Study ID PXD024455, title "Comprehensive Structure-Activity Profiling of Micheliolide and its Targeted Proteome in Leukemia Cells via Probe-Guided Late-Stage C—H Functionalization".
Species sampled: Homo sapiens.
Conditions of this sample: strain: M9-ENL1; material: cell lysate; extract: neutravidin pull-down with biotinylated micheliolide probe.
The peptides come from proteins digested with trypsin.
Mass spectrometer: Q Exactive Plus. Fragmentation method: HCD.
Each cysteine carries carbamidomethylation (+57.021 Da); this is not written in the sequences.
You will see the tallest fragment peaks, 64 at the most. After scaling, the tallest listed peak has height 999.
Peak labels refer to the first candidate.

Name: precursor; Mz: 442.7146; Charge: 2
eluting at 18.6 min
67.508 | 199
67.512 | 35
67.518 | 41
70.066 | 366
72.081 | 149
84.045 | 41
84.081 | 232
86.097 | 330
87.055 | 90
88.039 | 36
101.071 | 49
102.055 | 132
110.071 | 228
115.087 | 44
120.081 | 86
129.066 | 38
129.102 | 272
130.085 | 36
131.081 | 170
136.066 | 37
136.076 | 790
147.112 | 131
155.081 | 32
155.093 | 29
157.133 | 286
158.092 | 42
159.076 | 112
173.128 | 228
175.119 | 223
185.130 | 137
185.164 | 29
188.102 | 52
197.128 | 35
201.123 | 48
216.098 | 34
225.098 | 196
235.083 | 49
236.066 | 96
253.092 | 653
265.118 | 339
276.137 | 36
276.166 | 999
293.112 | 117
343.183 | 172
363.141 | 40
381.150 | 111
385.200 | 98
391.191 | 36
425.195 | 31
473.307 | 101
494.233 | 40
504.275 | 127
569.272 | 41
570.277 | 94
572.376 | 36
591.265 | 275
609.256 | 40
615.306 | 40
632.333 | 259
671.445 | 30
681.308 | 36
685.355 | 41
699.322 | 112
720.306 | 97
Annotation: y1 = 175.119, y2 = 276.166, y3 = 391.191, y4 = 504.275, y5 = 632.333, y6^2+ = 385.200, b2 = 253.092, b3 = 381.150, b4 = 494.233, b5 = 609.256, y1-NH3 = 158.092, y5-NH3 = 615.306, b2-H2O = 235.083, b3-H2O = 363.141, a1 = 88.039, a2 = 225.098, Imm-Q-NH3 = 84.045, Imm-L/I = 86.097, Imm-Q = 101.071, Imm-H = 110.071
Candidates, best first:
1. DHQLDTR | 0.99
Calculated monoisotopic mass: 883.4148 Da
Error: -0.2 ppm
Bonds covered: 6 of 6
Taxon: Homo sapiens
Order not shown by the fragments: none